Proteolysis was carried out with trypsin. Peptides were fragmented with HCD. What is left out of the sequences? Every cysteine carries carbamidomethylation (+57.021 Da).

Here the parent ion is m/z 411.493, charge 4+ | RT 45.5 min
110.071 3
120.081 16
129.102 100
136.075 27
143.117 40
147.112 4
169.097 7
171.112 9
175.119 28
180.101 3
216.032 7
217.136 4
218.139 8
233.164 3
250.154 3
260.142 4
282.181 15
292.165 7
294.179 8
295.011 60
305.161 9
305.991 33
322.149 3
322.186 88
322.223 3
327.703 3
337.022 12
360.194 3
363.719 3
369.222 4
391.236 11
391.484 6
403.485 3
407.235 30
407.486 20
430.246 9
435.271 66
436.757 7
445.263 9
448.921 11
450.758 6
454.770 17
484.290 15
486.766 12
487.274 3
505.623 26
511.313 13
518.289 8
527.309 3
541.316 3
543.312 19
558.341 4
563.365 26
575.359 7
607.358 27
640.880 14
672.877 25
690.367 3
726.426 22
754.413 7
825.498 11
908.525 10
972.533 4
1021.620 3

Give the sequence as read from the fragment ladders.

The neutral mass is 1641.943 Da for the 4+ precursor at m/z 411.493.

y ions read from the C-terminal end; the starting point is water plus a proton (19.018):
y1 175.119: +156.101 = R
y2 322.186: +147.067 = F
y3 435.271: +113.085 = L/I
y4 563.365: +128.094 = K
y5 726.426: +163.061 = Y
y6 825.498: +99.072 = V
y7 972.533: +147.035 = M(+15.99)
Whole peptide (MH+) minus the last y ion: 670.42 = a gap, not read here

In the b series, reading runs from the N-terminus and begins at a proton (1.007):
b(n) 430.246: +429.239 = a gap, not read here
b(n) 558.341: +128.095 = K

The complement of y 972.533 lies 113.08 from b 558.341: L/I

Together the steps give [429.239]KLM(+15.99)VYKLFR, with each open stretch written as its mass. Leu and Ile weigh the same, so both are written L.

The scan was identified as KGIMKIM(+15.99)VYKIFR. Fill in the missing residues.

The gap of 429.239 is KGIM, calculated 429.241.
Total: 1641.946 Da calculated, 1641.943 Da from the precursor.

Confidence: 0.99
Assigned peaks: 175.12 y1+ +R, 322.19 y2+ +F, 435.27 y3+ +I, 218.14 y3++, 563.37 y4+ +K, 726.43 y5+ +Y, 363.72 y5++, 825.50 y6+ +V, 972.53 y7+ +M(+15.99), 486.77 y7++, 543.31 y8++ +I, 607.36 y9++ +K, 672.88 y10++ +M, 448.92 y10+++, 505.62 y12+++ +GI, 430.25 b4+, 558.34 b5+ +K, 305.16 y2-NH3+, 454.77 y7-CH4SO++, 1021.62 y8-CH4SO+, 511.31 y8-CH4SO++, 575.36 y9-CH4SO++, 640.88 y10-CH4SO++, 169.10 b2-NH3+, 282.18 b3-NH3+, 541.32 b5-NH3+, 327.70 b6-NH3++, 450.76 b8-NH3++, 407.24 precursor-NH3++++, 143.12 GI-CO internal, 171.11 GI internal, 260.14 MK internal, 292.17 YK internal, 360.19 IM(+15.99)V internal, 120.08 imm F, 136.08 imm Y, 407.49 precursor-NH3++++ isotope